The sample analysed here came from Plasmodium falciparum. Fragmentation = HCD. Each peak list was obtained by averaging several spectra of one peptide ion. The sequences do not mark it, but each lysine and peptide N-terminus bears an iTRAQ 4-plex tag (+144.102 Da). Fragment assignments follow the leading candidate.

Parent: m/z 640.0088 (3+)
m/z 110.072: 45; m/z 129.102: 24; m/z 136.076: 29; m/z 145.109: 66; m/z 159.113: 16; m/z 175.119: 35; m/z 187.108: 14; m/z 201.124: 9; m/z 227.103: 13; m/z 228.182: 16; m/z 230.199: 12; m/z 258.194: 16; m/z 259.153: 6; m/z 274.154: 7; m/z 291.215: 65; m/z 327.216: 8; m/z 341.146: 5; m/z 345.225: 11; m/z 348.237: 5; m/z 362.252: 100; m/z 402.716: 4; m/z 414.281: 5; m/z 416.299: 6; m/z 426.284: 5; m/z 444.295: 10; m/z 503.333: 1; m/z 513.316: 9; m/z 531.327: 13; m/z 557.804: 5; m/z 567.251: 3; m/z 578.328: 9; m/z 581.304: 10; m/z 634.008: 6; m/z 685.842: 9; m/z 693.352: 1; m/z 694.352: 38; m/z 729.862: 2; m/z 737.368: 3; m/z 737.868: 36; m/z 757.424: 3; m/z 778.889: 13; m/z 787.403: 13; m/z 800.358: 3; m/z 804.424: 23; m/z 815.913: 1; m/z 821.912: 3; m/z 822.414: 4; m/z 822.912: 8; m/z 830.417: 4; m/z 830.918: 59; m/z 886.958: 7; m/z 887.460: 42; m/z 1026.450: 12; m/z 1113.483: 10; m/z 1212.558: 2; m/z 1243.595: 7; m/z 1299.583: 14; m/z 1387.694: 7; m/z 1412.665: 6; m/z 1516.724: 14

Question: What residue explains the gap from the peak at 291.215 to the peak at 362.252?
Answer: The spacing of 71.037 matches alanine (A), whose residue mass is 71.037.

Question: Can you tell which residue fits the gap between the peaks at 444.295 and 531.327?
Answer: Gap 87.032: serine (S), residue mass 87.032.

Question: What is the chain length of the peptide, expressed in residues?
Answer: Length: 15 residues.

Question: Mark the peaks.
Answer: 291.215: y1 +K | 362.252: y2 +A | 578.328: y4 +TD | 804.424: y6 +PE | 402.716: y6²⁺ | 581.304: y9²⁺ +NSR | 1387.694: y11 +PE | 694.352: y11²⁺ | 737.868: y12²⁺ +S | 787.403: y13²⁺ +V | 830.918: y14²⁺ +S | 258.194: b1 +I | 345.225: b2 +S | 444.295: b3 +V | 531.327: b4 +S | 757.424: b6 +PE | 557.804: b9²⁺ +NSR | 778.889: b13²⁺ | 685.842: y11-NH3²⁺ | 821.912: y14-H2O²⁺ | 327.216: b2-H2O | 426.284: b3-H2O | 513.316: b4-H2O | 230.199: a1 | 416.299: a3 | 503.333: a4 | 634.008: p-H2O³⁺ | 159.113: internal SV-CO | 187.108: internal SV | 227.103: internal PE | 341.146: internal PEN | 145.109: intact tag | 822.414: y14-H2O²⁺ M+1

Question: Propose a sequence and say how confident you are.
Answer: ISVSPENSRPETDAK (confidence 99%)

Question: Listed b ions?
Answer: b1, b2, b3, b4, b6, b9 and b13.

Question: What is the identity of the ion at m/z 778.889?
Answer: The peak at m/z 778.889 comes from b13²⁺, that is, the first 13 residues (ISVSPENSRPETD), charge 2+.

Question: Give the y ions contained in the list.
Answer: y1, y2, y4, y6, y9, y11, y12, y13 and y14.